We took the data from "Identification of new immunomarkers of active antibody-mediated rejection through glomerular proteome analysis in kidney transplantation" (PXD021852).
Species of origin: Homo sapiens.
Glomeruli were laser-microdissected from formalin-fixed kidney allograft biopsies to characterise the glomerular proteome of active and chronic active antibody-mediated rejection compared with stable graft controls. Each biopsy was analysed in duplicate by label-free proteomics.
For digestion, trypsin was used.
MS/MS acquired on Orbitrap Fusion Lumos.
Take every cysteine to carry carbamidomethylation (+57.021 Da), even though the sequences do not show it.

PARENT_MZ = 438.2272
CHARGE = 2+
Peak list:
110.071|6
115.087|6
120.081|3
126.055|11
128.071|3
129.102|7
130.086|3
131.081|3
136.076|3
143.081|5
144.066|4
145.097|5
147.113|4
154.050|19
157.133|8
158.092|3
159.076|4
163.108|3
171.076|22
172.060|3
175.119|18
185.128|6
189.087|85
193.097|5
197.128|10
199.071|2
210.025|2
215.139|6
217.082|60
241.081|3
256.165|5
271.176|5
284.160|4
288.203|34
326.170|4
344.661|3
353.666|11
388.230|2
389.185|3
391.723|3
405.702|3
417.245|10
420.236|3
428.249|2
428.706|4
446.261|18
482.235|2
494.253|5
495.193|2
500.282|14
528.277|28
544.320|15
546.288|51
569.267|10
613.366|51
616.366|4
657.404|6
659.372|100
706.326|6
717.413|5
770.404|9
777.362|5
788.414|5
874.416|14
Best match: SELEQ(deam)LR
ID confidence: 0.50
Next best: SEIEQ(deam)LR 0.50
The I/L forms fit the peaks equally well.
Observed mass: 874.440 Da
Peak annotations (best match): 175.12 (y1) | 288.20 (y2) | 417.25 (y3) | 546.29 (y4) | 659.37 (y5) | 788.41 (y6) | 217.08 (b2) | 158.09 (y1-NH3) | 271.18 (y2-NH3) | 528.28 (y4-H2O) | 770.40 (y6-H2O) | 199.07 (b2-H2O) | 189.09 (a2)